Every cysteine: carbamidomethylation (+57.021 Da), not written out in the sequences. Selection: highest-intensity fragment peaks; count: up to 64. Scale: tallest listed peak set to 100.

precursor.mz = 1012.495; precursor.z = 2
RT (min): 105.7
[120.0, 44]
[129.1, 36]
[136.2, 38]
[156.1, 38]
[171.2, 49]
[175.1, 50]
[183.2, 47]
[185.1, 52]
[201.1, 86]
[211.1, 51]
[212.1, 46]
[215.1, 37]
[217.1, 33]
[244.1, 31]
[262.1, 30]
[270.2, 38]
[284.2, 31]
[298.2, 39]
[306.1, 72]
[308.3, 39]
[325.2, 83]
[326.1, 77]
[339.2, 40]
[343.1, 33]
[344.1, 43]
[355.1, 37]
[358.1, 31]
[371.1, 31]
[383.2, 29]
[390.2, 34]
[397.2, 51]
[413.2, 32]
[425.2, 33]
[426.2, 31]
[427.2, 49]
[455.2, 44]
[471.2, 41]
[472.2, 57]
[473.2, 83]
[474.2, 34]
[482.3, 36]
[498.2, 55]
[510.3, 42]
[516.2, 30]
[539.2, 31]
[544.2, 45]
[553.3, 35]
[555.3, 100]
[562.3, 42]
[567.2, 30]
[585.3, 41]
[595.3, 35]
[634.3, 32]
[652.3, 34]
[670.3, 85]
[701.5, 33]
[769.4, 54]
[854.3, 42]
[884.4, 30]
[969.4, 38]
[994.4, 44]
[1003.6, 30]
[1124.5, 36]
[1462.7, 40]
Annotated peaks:
y1 175.1
y2 306.1
y5 595.3
y7 854.3
y8 969.4
b3 325.2
b4 472.2
b5 585.3
b4-NH3 455.2
parent-H2O^2 1003.6
immonium F 120.0
ID: NPLFLLDEIDKMSSDMR (confidence 0.99)
PTMs: none
Elemental formula: C87H142N22O29S2
Theoretical neutral mass: 2022.9754 Da
Explained intensity: 19%
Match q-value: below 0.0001
Precursor neutral mass: 2022.975 Da

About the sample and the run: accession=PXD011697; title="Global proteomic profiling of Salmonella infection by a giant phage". Taxonomy: Salmonella phage SPN3US. Conditions of this sample: material: cells; medium: M9CA medium with glucose. The enzyme used for digestion was trypsin. The mass spectrometer was Orbitrap Fusion Lumos. Fragment masses are of low resolution, good to about 0.5 m/z.